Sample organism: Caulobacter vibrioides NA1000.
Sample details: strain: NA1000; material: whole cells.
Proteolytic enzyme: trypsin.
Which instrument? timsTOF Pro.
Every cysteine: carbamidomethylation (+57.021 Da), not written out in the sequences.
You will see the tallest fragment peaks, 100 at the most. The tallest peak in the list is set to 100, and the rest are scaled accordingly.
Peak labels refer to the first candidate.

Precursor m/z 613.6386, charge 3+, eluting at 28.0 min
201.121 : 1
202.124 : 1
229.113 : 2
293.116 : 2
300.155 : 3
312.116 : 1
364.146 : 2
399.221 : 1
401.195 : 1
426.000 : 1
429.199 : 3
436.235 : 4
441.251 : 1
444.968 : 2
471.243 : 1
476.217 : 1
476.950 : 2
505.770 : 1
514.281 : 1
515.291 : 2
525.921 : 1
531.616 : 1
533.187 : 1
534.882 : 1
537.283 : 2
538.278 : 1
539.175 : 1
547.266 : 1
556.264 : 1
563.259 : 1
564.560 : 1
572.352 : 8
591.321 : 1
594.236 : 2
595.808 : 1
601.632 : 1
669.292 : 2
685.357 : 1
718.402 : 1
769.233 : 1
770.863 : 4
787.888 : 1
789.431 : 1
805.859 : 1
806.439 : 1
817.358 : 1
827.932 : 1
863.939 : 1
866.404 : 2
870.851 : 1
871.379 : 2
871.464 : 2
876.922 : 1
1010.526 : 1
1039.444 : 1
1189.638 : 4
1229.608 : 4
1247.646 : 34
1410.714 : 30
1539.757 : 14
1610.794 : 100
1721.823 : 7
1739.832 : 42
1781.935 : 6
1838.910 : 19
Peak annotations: 201.121 is a2, 293.116 is EY internal, 300.155 is b3, 429.199 is b4, 436.235 is y8^2, 476.217 is b8-17^2, 505.770 is y9-17^2, 514.281 is y9^2, 572.352 is y5, 871.464 is y8, 1247.646 is y11, 1410.714 is y12, 1539.757 is y13, 1610.794 is y14, 1721.823 is y15-18, 1739.832 is y15, 1838.910 is precursor
Match: VEAEYGYRPSDLQGVR (very high)
Modified residues: none
Precursor mass error: -1.0 ppm
Matched intensity: 78%
Bond coverage: 8 of 15
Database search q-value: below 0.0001
Organism: Caulobacter vibrioides
Observed mass: 1837.894 Da